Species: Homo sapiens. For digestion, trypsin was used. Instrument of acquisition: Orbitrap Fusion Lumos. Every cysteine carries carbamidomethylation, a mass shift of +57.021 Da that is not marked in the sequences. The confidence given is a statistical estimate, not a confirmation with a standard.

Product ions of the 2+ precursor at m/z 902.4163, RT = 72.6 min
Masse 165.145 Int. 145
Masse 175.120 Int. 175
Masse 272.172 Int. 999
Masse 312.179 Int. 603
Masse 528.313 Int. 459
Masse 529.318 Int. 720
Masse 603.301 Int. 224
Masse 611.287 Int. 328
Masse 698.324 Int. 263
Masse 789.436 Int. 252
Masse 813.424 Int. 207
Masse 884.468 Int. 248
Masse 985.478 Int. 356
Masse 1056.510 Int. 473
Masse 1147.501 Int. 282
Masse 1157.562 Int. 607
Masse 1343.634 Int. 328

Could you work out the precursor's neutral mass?
From (m/z − 1.00728) × 2 we get 1802.818 Da.

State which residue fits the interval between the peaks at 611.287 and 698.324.
The observed gap, 87.037, agrees with the residue mass of serine (S), 87.032.

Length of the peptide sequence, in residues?
A total of 16 residues.

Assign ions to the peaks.
175.120 -> y1 | 312.179 -> y2 | 611.287 -> y5 | 698.324 -> y6 | 985.478 -> y9 | 1056.510 -> y10 | 1157.562 -> y11 | 1343.634 -> y12

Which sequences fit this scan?
TDPFWTASSLSPSDHR (99%)

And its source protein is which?
Glycerophosphodiester phosphodiesterase domain-containing protein 5 (GDPD5, Q8WTR4), residues 317 to 332.

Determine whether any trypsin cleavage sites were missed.
None were missed.

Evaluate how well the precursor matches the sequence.
Since the calculated m/z is 902.4185, the error works out to -2.4 ppm.